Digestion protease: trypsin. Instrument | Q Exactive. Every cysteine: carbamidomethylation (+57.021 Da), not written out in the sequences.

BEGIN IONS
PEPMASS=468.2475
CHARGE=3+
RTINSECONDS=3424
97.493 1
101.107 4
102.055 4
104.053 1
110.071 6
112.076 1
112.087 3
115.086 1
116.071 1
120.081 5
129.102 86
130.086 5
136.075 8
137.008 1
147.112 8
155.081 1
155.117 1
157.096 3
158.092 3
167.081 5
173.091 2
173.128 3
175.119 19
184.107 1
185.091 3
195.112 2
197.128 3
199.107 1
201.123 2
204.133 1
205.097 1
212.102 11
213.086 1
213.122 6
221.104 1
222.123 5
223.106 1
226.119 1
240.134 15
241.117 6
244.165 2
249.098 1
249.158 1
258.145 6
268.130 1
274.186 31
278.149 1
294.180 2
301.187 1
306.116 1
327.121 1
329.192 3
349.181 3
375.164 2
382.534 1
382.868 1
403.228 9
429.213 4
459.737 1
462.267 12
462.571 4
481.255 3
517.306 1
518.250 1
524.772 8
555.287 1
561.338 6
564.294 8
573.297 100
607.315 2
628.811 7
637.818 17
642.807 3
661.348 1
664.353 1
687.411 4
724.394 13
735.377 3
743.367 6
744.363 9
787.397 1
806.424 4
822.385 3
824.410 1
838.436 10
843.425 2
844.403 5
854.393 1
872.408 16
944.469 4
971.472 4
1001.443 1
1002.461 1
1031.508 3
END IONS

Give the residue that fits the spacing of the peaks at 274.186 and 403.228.
Peak-to-peak difference 129.042; matches glutamate (E), residue mass 129.043.

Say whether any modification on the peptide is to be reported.
None.

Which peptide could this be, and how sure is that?
KEPSTVSRDEVR
Conf.: 0.99

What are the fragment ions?
  101.11 a1+
  102.06 immonium E
  112.09 immonium R-NH3
  157.10 PS-CO internal
  158.09 y1-NH3+
  167.08 PS-H2O internal
  173.13 TV-CO internal
  175.12 y1+
  185.09 PS internal
  201.12 TV internal
  240.13 b2-H2O+
  241.12 b2-NH3+
  258.15 b2+
  274.19 y2+
  382.53 y10+++
  382.87 y10+++ iso1
  403.23 y3+
  462.57 precursor-NH3+++
  481.26 y8++
  518.25 y4+
  524.77 y9++
  564.29 y10-H2O++
  573.30 y10++
  628.81 y11-H2O++
  637.82 y11++
  744.36 y6-NH3+
  843.43 y7-NH3+
  944.47 y8-NH3+
  1031.51 y9-NH3+